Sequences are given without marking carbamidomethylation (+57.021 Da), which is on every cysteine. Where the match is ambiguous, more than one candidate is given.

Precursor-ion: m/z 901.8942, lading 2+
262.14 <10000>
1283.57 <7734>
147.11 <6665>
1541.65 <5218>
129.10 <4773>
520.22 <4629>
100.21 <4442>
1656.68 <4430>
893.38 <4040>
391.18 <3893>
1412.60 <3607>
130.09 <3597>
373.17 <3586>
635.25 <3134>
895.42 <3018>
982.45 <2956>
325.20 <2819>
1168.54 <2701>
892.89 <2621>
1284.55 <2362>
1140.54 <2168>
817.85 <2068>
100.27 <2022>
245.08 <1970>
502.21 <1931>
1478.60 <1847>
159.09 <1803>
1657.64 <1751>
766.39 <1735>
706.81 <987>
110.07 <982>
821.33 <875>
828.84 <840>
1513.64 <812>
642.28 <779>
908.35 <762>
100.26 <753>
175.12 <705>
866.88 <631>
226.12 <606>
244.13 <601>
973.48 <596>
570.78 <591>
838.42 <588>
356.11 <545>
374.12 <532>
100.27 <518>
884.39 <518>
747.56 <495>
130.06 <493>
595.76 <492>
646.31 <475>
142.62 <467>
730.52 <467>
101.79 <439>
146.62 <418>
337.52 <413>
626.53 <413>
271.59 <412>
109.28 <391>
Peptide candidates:
- APRPQSEESWDEEDK	99%
Formula: C75H111N21O31
Theoretical neutral mass: 1801.7755 Da
Bonds covered: 10 of 14
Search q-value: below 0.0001
Organism: Homo sapiens
Neutral mass: 1801.774 Da
Assigned peaks: 262.14 is y2, 1283.57 is b11, 147.11 is y1, 1541.65 is b13, 129.10 is y1-H2O, 520.22 is y4, 1656.68 is b14, 893.38 is precursor-NH3²⁺, 391.18 is y3, 1412.60 is b12, 130.09 is y1-NH3, 373.17 is y3-H2O, 635.25 is y5, 895.42 is b8, 982.45 is b9, 325.20 is b3, 1168.54 is b10, 892.89 is precursor-H2O²⁺, 1140.54 is a10, 817.85 is y13²⁺, 245.08 is DE internal, 502.21 is y4-H2O, 1478.60 is y12, 159.09 is W immonium, 766.39 is b7, 706.81 is b12²⁺, 821.33 is y6, 828.84 is b14²⁺, 642.28 is b11²⁺, 908.35 is y7, 226.12 is PQ internal, 244.13 is y2-H2O, 356.11 is DEE-H2O internal, 374.12 is DEE internal

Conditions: Sample source (organism): Homo sapiens. Recorded for this sample: material: tumor tissue; clinical group: adamantinomatous craniopharyngioma. For digestion, trypsin was used. Instrument: Q Exactive Plus; fragmentation: HCD.